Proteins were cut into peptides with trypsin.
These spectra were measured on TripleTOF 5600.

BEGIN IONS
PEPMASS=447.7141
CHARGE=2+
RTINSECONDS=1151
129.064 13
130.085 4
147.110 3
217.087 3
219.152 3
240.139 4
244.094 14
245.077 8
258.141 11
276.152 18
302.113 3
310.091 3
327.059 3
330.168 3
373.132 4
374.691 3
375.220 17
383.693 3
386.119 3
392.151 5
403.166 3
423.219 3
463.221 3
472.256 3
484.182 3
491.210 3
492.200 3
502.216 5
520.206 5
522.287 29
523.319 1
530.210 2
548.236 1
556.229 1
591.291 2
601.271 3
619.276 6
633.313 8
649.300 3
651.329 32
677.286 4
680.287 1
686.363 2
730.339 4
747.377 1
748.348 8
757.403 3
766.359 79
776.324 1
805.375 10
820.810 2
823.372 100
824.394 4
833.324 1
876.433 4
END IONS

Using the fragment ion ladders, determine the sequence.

The precursor at m/z 447.7141 with charge 2+ has a neutral mass of 893.414 Da.

y series (read from the C-terminus; start 19.018, water plus a proton):
y1 147.110: +128.092 = K
y2 276.152: +129.042 = E
y3 375.220: +99.068 = V
y4 522.287: +147.067 = F
y5 651.329: +129.042 = E
y6 766.359: +115.030 = D
y7 823.372: +57.013 = G
From the final y ion to the full peptide (MH+): 71.05 = A

With a proton (1.007) as the starting point, the b ladder from the N-terminus reads:
b 129.064: +128.057 = perhaps Q, or A + G (order unknown)
b 244.094: +115.030 = D
b 373.132: +129.038 = E
b 520.206: +147.074 = F
b 619.276: +99.070 = V
Step from the last b ion to MH+ less water: 257.13 = perhaps A + W, or E + K, or R + T (order unknown)

Assigned peptide AGDEFVEK, theoretical mass 893.413 Da.

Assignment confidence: 99%
Peak labels: y7 at 823.372, y6 at 766.359, y5 at 651.329, y4 at 522.287, y2 at 276.152, y3 at 375.220, b3 at 244.094, b2 at 129.064, y2-H2O at 258.141, y7-H2O at 805.375, y5-H2O at 633.313, y6-H2O at 748.348, b6 at 619.276, b5 at 520.206, y1-NH3 at 130.085, b4 at 373.132, y1 at 147.110, b6-H2O at 601.271, int DEFV at 491.210